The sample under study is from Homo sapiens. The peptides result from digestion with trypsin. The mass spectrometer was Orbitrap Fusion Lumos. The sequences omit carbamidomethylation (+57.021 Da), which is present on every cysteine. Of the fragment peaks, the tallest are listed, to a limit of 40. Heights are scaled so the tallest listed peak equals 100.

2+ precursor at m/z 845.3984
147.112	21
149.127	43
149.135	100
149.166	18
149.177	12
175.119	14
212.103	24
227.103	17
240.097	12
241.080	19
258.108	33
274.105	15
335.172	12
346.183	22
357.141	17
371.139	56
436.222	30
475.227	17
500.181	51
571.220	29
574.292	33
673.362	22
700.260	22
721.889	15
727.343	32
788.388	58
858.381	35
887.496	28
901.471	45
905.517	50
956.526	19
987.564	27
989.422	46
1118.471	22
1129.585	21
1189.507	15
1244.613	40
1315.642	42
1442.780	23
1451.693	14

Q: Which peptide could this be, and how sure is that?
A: SDATADDLIDVVEGNR
ID confidence: 99%

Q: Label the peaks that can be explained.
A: 175.119 y1+; 274.105 b3+; 346.183 y3+; 357.141 b4-H2O+; 475.227 y4+; 574.292 y5+; 673.362 y6+; 788.388 y7+; 901.471 y8+; 1129.585 y10+; 1244.613 y11+; 1315.642 y12+

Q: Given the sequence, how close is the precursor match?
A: Theoretical m/z = 845.3999, thus error = -1.8 ppm.

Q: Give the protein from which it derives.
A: Developmentally-regulated GTP-binding protein 1 (DRG1, Q9Y295), residues 223 to 238.

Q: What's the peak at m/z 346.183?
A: m/z 346.183 is assigned as y3+, that is, the last 3 residues (GNR), charge 1+.

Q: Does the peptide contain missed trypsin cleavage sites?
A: No site was missed.